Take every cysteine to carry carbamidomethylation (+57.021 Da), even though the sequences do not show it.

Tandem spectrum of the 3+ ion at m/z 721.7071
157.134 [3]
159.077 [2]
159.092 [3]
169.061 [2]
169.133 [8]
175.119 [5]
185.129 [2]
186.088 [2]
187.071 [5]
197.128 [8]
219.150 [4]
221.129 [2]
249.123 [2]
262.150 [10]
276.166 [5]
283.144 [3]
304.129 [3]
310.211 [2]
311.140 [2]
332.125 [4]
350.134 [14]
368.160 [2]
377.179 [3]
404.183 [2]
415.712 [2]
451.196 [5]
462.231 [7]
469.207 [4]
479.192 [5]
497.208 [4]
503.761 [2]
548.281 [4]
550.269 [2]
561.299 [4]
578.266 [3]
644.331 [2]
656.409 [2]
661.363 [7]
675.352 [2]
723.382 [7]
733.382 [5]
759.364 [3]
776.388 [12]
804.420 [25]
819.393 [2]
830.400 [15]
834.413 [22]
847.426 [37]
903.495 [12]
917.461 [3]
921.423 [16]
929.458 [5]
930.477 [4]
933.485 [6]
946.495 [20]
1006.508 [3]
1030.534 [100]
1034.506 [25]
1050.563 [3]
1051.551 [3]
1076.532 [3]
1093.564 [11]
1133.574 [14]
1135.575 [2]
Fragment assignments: {"159.077": "internal-GE-CO", "169.061": "internal-GE-H2O", "169.133": "internal-VP-CO", "175.119": "y1", "187.071": "internal-GE", "197.128": "internal-VP", "310.211": "internal-LVP", "462.231": "y4", "561.299": "y5", "834.413": "y7", "921.423": "b9", "933.485": "y8", "1006.508": "a10", "1030.534": "y9", "1034.506": "b10", "1133.574": "b11"}
Suggested sequence: KFAAAQSCGLVPVLCVGETR (0.90)
Calculated monoisotopic mass: 2162.0976 Da | Share of listed intensity explained: 45% | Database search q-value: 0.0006 | Source protein: Triosephosphate isomerase (tpiA, Q9HV51) | Observed mass: 2162.099 Da | Order not fixed by the main ion series: K1-G9, L14-C15, G17-T19

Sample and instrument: Sample source (organism): Pseudomonas aeruginosa BWHPSA046. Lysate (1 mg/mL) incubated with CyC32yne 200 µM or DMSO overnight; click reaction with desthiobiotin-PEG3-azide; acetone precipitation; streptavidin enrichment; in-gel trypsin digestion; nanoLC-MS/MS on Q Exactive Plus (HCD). Sample conditions: strain: PAO1; material: total cell lysate; extract: streptavidin enrichment of desthiobiotin-clicked proteins. Proteins were digested with trypsin. Spectra were acquired on Q Exactive Plus. Processing: isotope clusters collapsed and converted to charge 1; other peaks left as measured.